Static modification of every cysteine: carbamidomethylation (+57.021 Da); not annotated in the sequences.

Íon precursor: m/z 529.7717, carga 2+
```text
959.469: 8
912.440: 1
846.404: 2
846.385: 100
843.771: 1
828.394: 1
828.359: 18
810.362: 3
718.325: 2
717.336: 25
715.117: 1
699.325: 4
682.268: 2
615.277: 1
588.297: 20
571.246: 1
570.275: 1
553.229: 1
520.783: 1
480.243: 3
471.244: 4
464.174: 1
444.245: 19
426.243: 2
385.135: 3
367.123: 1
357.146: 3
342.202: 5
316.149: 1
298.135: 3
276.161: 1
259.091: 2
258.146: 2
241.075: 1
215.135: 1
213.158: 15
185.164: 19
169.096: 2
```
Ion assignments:
444.245  y4
588.297  y6 +GS
717.336  y7 +E
846.385  y8 +E
959.469  y9 +I
480.243  y9++
213.158  b2 +VI
342.202  b3 +E
471.244  b4 +E
912.440  b9
258.146  y2-H2O
699.325  y7-H2O
185.164  a2
169.096  int(PA)
259.091  int(EE)
Proposed peptide: VIEEGSPAEK, almost certain, 99%
Modified residues: none
Elemental formula: C45H75N11O18
Matched intensity: 80%
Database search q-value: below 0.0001
Protein: Na(+)/H(+) exchange regulatory cofactor NHE-RF3 (Pdzk1, Q9JIL4)
Protein positions: 37-46
Protein's organism: Mus musculus

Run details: Origin (species): Mus musculus. Enzymatic digestion was performed using trypsin. These spectra were measured on TripleTOF 5600.